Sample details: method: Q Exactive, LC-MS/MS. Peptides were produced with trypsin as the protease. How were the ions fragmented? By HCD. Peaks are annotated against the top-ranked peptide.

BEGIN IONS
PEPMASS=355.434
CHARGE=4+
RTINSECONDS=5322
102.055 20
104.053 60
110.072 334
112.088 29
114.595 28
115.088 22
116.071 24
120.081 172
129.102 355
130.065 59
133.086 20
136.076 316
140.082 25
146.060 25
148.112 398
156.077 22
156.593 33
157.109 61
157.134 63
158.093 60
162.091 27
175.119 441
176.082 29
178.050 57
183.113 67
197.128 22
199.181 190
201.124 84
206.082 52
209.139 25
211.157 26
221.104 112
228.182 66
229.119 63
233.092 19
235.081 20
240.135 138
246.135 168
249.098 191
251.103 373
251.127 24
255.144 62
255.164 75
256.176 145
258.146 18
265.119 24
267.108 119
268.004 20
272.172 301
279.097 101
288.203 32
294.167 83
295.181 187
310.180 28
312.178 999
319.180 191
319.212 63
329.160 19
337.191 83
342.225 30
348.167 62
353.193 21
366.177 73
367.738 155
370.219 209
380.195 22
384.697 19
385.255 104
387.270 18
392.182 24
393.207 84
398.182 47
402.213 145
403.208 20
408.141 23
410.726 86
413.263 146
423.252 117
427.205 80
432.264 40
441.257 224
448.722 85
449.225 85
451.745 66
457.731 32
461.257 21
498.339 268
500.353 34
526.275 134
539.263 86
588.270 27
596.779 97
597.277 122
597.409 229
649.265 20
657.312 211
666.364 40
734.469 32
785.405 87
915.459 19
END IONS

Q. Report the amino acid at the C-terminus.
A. Arginine (R).

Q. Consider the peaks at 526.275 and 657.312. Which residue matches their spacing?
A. A residue mass of 131.040, that of methionine (M), matches the observed gap of 131.037.

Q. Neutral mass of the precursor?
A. It is 1417.707 Da, since (m/z − 1.00728) × 4 gives that value.

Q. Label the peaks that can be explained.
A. E immonium = 102.055 | M immonium = 104.053 | H immonium = 110.072 | R-NH3 immonium = 112.088 | Y immonium = 136.076 | y2++ = 156.593 | y1-H2O = 157.109 | y1-NH3 = 158.093 | y1 = 175.119 | a2 = 199.181 | y2-H2O = 294.167 | y2 = 312.178 | y5++ = 329.160 | y6-NH3++ = 384.697 | IDY internal = 392.182 | y6++ = 393.207 | y9+++ = 398.182 | DYE internal = 408.141 | y3 = 427.205 | y7-H2O++ = 448.722 | y7-H2O++ iso1 = 449.225 | y7++ = 457.731 | y4 = 526.275 | y8++ = 539.263 | y9-NH3++ = 588.270 | y9++ = 596.779 | y9++ iso1 = 597.277 | y5 = 657.312 | y6 = 785.405

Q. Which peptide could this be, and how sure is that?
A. LIDYEKMVDHR - 99%

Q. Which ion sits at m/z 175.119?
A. The ion at m/z 175.119 is y1, corresponding to the last residue (R), charge 1+.

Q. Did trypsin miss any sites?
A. 1 left uncut: after K6.

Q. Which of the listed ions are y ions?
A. y1, y2, y3, y4, y5, y6, y7, y8 and y9.

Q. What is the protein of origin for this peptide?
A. Alpha-aminoadipic semialdehyde synthase, mitochondrial (AASS, Q9UDR5), residues 133 to 143.